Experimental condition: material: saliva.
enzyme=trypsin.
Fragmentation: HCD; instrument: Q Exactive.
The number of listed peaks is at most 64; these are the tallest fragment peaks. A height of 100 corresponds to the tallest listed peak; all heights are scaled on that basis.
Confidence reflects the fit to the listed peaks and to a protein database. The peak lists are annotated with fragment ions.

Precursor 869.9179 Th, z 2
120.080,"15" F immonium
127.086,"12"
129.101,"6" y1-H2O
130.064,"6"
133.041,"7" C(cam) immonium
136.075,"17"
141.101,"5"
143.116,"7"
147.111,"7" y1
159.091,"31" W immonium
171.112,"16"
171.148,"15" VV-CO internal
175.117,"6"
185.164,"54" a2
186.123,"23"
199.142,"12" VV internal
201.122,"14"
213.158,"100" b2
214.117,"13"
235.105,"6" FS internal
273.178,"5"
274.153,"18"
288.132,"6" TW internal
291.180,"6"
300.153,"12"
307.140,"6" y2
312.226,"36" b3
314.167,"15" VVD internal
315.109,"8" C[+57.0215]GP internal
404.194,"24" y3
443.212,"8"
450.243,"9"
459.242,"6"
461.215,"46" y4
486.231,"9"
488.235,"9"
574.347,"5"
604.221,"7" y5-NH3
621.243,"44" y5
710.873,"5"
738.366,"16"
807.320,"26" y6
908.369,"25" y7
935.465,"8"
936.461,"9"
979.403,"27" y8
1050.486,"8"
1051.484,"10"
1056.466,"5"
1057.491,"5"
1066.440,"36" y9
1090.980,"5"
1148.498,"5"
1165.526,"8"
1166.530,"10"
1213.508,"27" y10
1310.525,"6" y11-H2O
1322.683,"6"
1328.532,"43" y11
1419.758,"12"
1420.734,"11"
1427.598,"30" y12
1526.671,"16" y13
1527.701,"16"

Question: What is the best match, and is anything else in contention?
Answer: LVVVDFSATWC[+57.0215]GPC[+57.0215]K
Confidence: 0.99

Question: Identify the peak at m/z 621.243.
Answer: Ion: y5. m/z: 621.243. Corresponds to the last 5 residues (CGPCK), charge 1+.

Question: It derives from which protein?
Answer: Thioredoxin (TXN, P10599), residues 22 to 36.

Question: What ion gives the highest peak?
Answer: What appears at m/z 213.158 is b2, namely the first 2 residues (LV), charge 1+.

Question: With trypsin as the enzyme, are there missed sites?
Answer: It has none.